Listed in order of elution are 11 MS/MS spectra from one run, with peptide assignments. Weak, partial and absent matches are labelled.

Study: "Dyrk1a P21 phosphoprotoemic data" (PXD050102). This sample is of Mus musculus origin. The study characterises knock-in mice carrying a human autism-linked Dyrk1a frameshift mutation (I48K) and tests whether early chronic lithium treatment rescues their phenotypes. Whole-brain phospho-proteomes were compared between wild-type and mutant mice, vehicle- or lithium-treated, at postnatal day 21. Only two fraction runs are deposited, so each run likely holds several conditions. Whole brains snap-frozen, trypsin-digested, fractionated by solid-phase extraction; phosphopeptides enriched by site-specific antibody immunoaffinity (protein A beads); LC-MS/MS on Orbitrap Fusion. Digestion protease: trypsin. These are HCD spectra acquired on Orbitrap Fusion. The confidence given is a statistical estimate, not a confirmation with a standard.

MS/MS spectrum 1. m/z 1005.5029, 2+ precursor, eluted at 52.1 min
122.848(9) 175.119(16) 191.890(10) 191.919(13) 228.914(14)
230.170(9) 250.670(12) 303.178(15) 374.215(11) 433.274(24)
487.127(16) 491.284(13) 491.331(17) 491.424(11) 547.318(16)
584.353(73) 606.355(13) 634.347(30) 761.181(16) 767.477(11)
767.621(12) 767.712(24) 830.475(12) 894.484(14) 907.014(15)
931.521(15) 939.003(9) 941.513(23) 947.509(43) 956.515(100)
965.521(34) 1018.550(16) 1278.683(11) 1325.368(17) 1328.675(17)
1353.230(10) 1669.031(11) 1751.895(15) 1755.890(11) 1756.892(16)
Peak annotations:
175.119  y1+
303.178  y2+
374.215  y3+
433.274  b1+
547.318  b2+
584.353  y5+
606.355  a3+
634.347  b3+
830.475  b5+
894.484  y9-H3PO4+
931.521  b6+
956.515  precursor-H3PO4++
1018.550  b7+
1278.683  y13-H3PO4+
1328.675  b11-H3PO4+
Proposed peptides: {"(tmtpro)-QNSPVTSPGSS(ph)PLAQR": 0.90, "(tmtpro)-QNSPVTSPGS(ph)SPLAQR": 0.05}
Mass error: +0.4 ppm
Matched intensity: 50%
Protein match: E3 ubiquitin-protein ligase CBL-B (Cblb, Q3TTA7)
Location: 474-489

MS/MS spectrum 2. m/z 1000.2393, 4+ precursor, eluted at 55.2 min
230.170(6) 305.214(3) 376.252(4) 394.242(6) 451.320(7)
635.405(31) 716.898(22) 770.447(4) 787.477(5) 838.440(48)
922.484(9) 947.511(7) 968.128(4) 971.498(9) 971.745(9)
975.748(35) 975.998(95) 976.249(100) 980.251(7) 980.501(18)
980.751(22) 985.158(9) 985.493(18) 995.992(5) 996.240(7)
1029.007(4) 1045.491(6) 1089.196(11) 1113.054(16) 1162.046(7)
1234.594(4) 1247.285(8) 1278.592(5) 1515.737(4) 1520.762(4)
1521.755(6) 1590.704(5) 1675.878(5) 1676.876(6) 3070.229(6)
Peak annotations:
305.214  intact tag
376.252  b1+
394.242  b5++
451.320  y1+
635.405  y3+
716.898  b12++
770.447  b5-NH3+
787.477  b5+
838.440  b15++
922.484  b17++
947.511  y7-H3PO4+
975.748  precursor-H3PO4++++
975.998  precursor-H3PO4++++ iso1
976.249  precursor-H3PO4++++ iso2
985.158  b27+++
985.493  b27+++ iso1
995.992  precursor-NH3++++
996.240  precursor-NH3++++ iso1
1029.007  y17-H3PO4++
1045.491  y7+
1113.054  y19-H3PO4++
1162.046  y19++
1234.594  y22-H3PO4++
1675.878  b15+
1676.876  b15+ iso1
Proposed peptides: {"(tmtpro)-ASAPRPPPAPADGADPAPVEESEARPDGEGS(ph)PSK(tmtpro)": 0.90}
Mass error: -1.8 ppm
Matched intensity: 79%
Protein match: Breakpoint cluster region protein (Bcr, Q6PAJ1)
Location: 92-125

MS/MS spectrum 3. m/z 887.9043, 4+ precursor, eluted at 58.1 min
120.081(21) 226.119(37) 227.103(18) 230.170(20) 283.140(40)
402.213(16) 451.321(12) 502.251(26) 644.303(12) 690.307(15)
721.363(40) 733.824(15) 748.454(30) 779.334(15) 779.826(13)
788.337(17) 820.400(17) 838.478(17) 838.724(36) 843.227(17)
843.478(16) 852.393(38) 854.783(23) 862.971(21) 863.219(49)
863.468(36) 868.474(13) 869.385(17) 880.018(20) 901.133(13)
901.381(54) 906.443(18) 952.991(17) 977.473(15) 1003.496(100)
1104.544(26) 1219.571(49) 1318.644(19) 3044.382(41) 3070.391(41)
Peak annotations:
120.081  imm F
226.119  int. PQ
227.103  int. PE
283.140  int. PQG
502.251  y10++
644.303  int. PQGFVD
721.363  y7+
779.334  b10-H2O++
779.826  b10-NH3++
788.337  b10++
852.393  b12-H3PO4++
901.381  b12++
906.443  y9+
1003.496  y10+
1104.544  y11+
1219.571  y12+
1318.644  y13+
Proposed peptides: {"(tmtpro)-RHSVS(ph)EM(ox)TSC(cam)PEPQGFVDTPGQGPSGTFR": 0.35, "(tmtpro)-RHSVSEM(ox)TS(ph)C(cam)PEPQGFVDTPGQGPSGTFR": 0.20, "(tmtpro)-RHS(ph)VSEM(ox)TSC(cam)PEPQGFVDTPGQGPSGTFR": 0.15, "(tmtpro)-RHSVSEM(ox)T(ph)SC(cam)PEPQGFVDTPGQGPSGTFR": 0.15}
Protein match: Proline-rich protein 5 (Prr5, Q812A5)
Location: 281-309

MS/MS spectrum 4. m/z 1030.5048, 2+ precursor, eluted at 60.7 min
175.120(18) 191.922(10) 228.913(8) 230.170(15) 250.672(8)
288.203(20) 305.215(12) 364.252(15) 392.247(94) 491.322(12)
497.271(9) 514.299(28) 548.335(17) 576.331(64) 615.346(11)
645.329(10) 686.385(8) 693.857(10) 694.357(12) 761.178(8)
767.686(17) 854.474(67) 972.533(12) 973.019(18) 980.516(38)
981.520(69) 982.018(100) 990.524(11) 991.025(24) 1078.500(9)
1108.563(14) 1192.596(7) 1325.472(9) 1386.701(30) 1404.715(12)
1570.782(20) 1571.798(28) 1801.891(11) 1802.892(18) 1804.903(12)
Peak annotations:
175.120  y1+
288.203  y2+
305.215  intact tag
364.252  a1+
392.247  b1+
497.271  y4-NH3+
514.299  y4+
548.335  a3+
576.331  b3+
615.346  y5+
645.329  y13-H3PO4++
686.385  y6+
693.857  y14-H3PO4++
694.357  y14-H3PO4++ iso1
854.474  y8+
980.516  y10-H3PO4+
981.520  precursor-H3PO4++
982.018  precursor-H3PO4++ iso1
1078.500  y10+
1108.563  b9-H3PO4+
1192.596  y12-H3PO4+
1386.701  y14-H3PO4+
1570.782  y16-H3PO4+
1571.798  y16-H3PO4+ iso1
Proposed peptides: {"(tmtpro)-SPSPPPDGS(ph)PAATPEIR": 0.99}
Mass error: +0.1 ppm
Matched intensity: 78%
Protein match: Myc box-dependent-interacting protein 1 (Bin1, O08539)
Location: 296-312

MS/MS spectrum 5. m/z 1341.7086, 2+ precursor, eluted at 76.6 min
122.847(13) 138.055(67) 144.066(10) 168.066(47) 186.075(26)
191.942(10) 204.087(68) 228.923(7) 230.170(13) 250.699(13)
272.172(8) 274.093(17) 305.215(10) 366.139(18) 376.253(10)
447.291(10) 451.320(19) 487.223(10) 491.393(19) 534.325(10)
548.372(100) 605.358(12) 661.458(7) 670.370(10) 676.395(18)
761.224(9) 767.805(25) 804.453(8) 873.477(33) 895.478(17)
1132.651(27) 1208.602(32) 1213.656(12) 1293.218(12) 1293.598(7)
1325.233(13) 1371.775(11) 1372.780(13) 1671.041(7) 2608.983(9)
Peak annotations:
305.215  intact tag
376.253  b1+
447.291  b2+
451.320  y1+
534.325  b3+
548.372  y2+
605.358  b4+
661.458  y3+
676.395  b5+
804.453  b7+
873.477  b8-H3PO4+
1132.651  y8+
1213.656  b12-H3PO4+
1371.775  y11+
1372.780  y11+ iso1
Proposed peptides: {"(tmtpro)-AASAAGAS(ph)PAATPAAPESGTIPK(tmtpro)": 0.90, "(tmtpro)-AASAAGASPAAT(ph)PAAPESGTIPK(tmtpro)": 0.05}
Mass error: +3.9 ppm
Matched intensity: 38%
Protein match: Alkyldihydroxyacetonephosphate synthase, peroxisomal (Agps, Q8C0I1)
Location: 50-72

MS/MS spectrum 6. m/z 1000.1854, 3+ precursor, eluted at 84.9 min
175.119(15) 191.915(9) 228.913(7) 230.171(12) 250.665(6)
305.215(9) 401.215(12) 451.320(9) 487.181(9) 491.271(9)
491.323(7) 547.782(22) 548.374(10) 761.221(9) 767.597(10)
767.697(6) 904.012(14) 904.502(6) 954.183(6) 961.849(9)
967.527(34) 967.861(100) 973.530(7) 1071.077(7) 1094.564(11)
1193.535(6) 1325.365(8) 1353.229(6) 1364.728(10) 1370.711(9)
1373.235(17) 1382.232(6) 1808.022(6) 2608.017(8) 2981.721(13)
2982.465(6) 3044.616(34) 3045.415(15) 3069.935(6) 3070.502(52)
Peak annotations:
175.119  y1+
305.215  intact tag
401.215  y3+
547.782  y9-H3PO4++
904.012  b10++
967.527  precursor-H3PO4+++
967.861  precursor-H3PO4+++ iso1
1094.564  y9-H3PO4+
Proposed peptides: {"(tmtpro)-IDLDK(tmtpro)ELQQDPEERLS(ph)PER": 0.60}

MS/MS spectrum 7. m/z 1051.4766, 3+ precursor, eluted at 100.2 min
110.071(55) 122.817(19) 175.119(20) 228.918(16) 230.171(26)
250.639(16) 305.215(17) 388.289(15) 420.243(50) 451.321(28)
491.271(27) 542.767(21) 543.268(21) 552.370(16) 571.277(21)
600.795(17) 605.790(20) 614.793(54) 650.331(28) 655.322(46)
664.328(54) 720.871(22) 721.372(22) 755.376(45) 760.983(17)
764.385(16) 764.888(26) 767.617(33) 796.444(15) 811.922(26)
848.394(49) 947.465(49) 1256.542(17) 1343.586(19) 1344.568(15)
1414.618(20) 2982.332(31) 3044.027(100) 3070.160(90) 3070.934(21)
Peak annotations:
110.071  imm H
175.119  y1+
305.215  intact tag
420.243  b1+
542.767  b7++
543.268  b7++ iso1
571.277  b8++
605.790  b9-H2O++
614.793  b9++
655.322  b10-H2O++
664.328  b10++
720.871  b11++
721.372  b11++ iso1
755.376  b12-H2O++
764.385  b12++
764.888  b12++ iso1
811.922  b13-H2O++
848.394  b5+
947.465  b6+
1256.542  y12-H3PO4+
1343.586  y13-H3PO4+
1414.618  y14-H3PO4+
Proposed peptides: {"(tmtpro)-DPTDDVHGSVLSLASSASS(ph)TYSSAEER": 0.25, "(tmtpro)-DPTDDVHGSVLSLASSAS(ph)STYSSAEER": 0.20, "(tmtpro)-DPTDDVHGSVLSLASSASSTYSS(ph)AEER": 0.20, "(tmtpro)-DPTDDVHGSVLSLASSASSTYS(ph)SAEER": 0.20}

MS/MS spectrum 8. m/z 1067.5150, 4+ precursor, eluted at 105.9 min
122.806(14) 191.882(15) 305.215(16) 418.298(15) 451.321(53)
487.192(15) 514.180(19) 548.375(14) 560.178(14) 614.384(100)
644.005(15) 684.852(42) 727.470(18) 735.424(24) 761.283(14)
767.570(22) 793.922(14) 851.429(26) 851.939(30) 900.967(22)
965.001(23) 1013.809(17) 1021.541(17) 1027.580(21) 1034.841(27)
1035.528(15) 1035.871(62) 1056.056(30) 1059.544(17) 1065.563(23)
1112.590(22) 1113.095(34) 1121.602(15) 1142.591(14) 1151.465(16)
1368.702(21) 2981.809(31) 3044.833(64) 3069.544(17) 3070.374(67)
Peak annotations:
305.215  intact tag
418.298  b1+
451.321  y1+
514.180  int. PEDGD
614.384  y2+
684.852  y9++
727.470  y3+
793.922  b12++
851.429  b13++
900.967  b14++
965.001  b15++
1021.541  b16++
1027.580  y6+
1056.056  b17-H3PO4++
1112.590  b18-H3PO4++
1113.095  b18-H3PO4++ iso1
1142.591  y7+
1368.702  y9+
Proposed peptides: {"(tmtpro)-LLHQHDGSGSLHDVQLS(ph)LPSS(ph)PEPEDGDQIYK(tmtpro)": 0.45, "(tmtpro)-LLHQHDGSGSLHDVQLSLPS(ph)S(ph)PEPEDGDQIYK(tmtpro)": 0.35, "(tmtpro)-LLHQHDGSGSLHDVQLS(ph)LPS(ph)SPEPEDGDQIYK(tmtpro)": 0.10}
Protein match: Serine-rich coiled-coil domain-containing protein 2 (Ccser2, Q3UHI0)
Location: 684-715

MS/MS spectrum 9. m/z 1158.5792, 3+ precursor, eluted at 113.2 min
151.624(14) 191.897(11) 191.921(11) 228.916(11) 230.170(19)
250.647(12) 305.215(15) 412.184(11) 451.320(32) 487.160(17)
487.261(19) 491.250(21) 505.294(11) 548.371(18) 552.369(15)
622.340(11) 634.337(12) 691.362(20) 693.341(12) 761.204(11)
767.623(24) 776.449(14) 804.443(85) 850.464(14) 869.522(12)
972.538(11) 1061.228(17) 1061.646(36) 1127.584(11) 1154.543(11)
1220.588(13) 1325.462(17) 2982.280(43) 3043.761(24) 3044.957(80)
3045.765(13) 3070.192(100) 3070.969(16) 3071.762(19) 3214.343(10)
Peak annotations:
305.215  intact tag
412.184  int. PANE
451.320  y1+
505.294  b2+
552.369  y2+
634.337  b3+
691.362  b4+
693.341  y9++
776.449  a5+
804.443  b5+
850.464  y14-H3PO4++
869.522  y5-CH4SO+
972.538  b7+
Proposed peptides: {"(tmtpro)-AEEGLPANESFLNGNLAGATLS(ph)PM(ox)HTK(tmtpro)": 0.65, "(tmtpro)-AEEGLPANESFLNGNLAGAT(ph)LSPM(ox)HTK(tmtpro)": 0.20, "(tmtpro)-AEEGLPANES(ph)FLNGNLAGATLSPM(ox)HTK(tmtpro)": 0.05}
Protein match: Cyclin-dependent kinase-like 5 (Cdkl5, Q3UTQ8)
Location: 356-382

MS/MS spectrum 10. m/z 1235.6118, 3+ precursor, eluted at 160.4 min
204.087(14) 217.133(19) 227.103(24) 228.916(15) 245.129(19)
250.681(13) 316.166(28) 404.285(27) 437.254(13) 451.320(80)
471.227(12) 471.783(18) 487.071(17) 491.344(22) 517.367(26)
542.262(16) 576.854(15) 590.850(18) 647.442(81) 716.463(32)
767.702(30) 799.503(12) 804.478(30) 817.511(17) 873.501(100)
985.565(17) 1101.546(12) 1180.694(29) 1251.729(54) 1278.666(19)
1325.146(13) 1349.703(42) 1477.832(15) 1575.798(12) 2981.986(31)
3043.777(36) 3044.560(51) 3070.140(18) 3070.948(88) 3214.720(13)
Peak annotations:
217.133  int. PF-CO
227.103  int. PE
245.129  int. PF
316.166  int. PFA
404.285  b1+
451.320  y1+
471.227  int. PEPF
517.367  b2+
542.262  int. PEPFA
647.442  y3+
716.463  y4-H3PO4+
804.478  b5+
817.511  y5-H3PO4+
873.501  b6-H3PO4+
1101.546  y7+
1180.694  b9-H3PO4+
1251.729  b10-H3PO4+
1278.666  b9+
1349.703  b10+
1477.832  b12-H3PO4+
1575.798  b12+
Proposed peptides: {"(tmtpro)-VLGTES(ph)PPLAPEPFAYTSC(cam)TTGETS(ph)PVK(tmtpro)": 0.90}
Mass error: +13.6 ppm
Matched intensity: 60%
Protein match: Dapper homolog 2 (Dact2, Q7TN08)
Location: 445-472

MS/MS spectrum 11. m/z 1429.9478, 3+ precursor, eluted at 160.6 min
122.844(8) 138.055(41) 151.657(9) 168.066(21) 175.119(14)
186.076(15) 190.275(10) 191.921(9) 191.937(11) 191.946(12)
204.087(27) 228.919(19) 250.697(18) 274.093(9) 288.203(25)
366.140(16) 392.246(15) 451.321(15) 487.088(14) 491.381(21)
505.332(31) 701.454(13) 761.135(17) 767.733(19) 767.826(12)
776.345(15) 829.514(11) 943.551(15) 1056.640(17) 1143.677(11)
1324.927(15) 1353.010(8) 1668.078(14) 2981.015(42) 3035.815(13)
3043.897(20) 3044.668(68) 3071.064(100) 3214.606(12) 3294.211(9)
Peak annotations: no assignments
Proposed peptides: no reliable match